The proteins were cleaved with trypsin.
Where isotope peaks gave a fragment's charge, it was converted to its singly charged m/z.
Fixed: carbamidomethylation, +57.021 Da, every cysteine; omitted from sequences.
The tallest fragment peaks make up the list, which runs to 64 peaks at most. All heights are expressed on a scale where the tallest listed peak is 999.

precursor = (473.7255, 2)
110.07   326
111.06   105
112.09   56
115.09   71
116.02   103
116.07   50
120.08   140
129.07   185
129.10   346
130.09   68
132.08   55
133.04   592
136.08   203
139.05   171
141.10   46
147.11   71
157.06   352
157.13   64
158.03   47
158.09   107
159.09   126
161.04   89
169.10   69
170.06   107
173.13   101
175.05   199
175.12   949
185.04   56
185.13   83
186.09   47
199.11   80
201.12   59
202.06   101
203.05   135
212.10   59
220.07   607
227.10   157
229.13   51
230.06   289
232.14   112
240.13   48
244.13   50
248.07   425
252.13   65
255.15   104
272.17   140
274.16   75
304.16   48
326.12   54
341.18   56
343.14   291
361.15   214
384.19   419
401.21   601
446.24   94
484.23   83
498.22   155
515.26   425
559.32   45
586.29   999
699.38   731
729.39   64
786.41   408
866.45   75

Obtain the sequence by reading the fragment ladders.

The uncharged mass of the precursor at m/z 473.7255 (2+) is 945.436 Da.

y ladder, starting at 19.018 for water plus a proton, read from the C-terminus:
y1 175.12: +156.10 = R
y2 304.16: +129.04 = E
y3 401.21: +97.05 = P
y4 515.26: +114.05 = N
y5 586.29: +71.03 = A
y6 699.38: +113.09 = L/I
y7 786.41: +87.03 = S
Delta mass, final y ion to intact peptide (MH+): 160.03 = C(+57.02)

b series (read from the N-terminus; start 1.007, a proton):
b2 248.07: +247.06 = maybe C(+57.02) + S; order not shown
b3 361.15: +113.08 = L/I

With a calculated mass of 945.434 Da, CSLANPER is the matched peptide. The steps do not tell L from I, so the letters chosen there are not shown by the ladders.

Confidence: 0.99
Labelled peaks: {"y5+": 586.29, "y1+": 175.12, "y6+": 699.38, "a2+": 220.07, "y3+": 401.21, "a1+": 133.04, "b2+": 248.07, "y4+": 515.26, "y3-NH3+": 384.19, "y7+": 786.41, "b3-H2O+": 343.14, "b2-H2O+": 230.06, "b3+": 361.15, "int. PE": 227.10, "y1-NH3+": 158.09, "int. SL-CO": 173.13, "int. LA": 185.13, "int. PE-CO": 199.11, "int. LA-CO": 157.13, "int. SL": 201.12, "int. NP": 212.10, "imm(R-NH3)": 112.09, "y2+": 304.16, "int. AN": 186.09}